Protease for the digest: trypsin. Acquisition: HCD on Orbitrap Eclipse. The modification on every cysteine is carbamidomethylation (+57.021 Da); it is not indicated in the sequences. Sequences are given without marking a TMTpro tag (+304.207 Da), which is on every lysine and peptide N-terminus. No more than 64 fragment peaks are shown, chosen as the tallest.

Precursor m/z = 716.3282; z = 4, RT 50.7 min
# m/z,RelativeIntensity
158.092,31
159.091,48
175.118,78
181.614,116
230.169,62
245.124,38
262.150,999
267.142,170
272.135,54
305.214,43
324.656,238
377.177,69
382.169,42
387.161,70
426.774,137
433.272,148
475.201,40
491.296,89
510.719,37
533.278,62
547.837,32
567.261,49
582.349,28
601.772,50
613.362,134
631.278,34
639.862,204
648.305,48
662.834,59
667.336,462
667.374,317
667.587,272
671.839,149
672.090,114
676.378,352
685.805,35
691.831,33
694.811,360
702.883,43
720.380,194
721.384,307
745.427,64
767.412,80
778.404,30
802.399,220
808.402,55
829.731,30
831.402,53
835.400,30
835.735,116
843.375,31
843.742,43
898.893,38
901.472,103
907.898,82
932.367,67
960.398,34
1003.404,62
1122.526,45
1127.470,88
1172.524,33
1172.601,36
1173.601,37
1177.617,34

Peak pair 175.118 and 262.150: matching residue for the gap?
The difference is 87.032, which corresponds to serine (S), residue mass 87.032.

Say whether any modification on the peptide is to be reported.
Yes. The peptide carries the following: phosphorylation on S5 and phosphorylation on S8.

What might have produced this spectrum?
  KDELS(+79.97)DWS(+79.97)LAGEDDRDSR (prob. 99%)

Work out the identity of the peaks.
[(175.118, "y1+ +R"), (262.150, "y2+ +S"), (377.177, "y3+ +D"), (533.278, "y4+ +R"), (267.142, "y4++"), (648.305, "y5+ +D"), (324.656, "y5++"), (382.169, "y6++ +D"), (475.201, "y8++ +GE"), (510.719, "y9++ +A"), (567.261, "y10++ +L"), (426.774, "b2++ +KD"), (491.296, "b3++ +E"), (547.837, "b4++ +L"), (158.092, "y1-NH3+"), (245.124, "y2-NH3+"), (631.278, "y5-NH3+"), (932.367, "y8-NH3+"), (1003.404, "y9-NH3+"), (601.772, "y11-H3PO4++"), (694.811, "y12-H3PO4++"), (582.349, "b5-H3PO4++"), (639.862, "b6-H3PO4++"), (691.831, "precursor-H3PO4++++"), (272.135, "int. DR"), (387.161, "int. DDR"), (159.091, "imm(W)"), (305.214, "whole tag")]

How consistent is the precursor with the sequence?
The error is +2.4 ppm, given a calculated m/z of 716.3265.

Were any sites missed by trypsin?
2, after K1 and R15.

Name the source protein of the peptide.
RNA-binding protein FXR1 (FXR1, P51114), residues 416 to 433.

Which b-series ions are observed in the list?
b2, b3 and b4.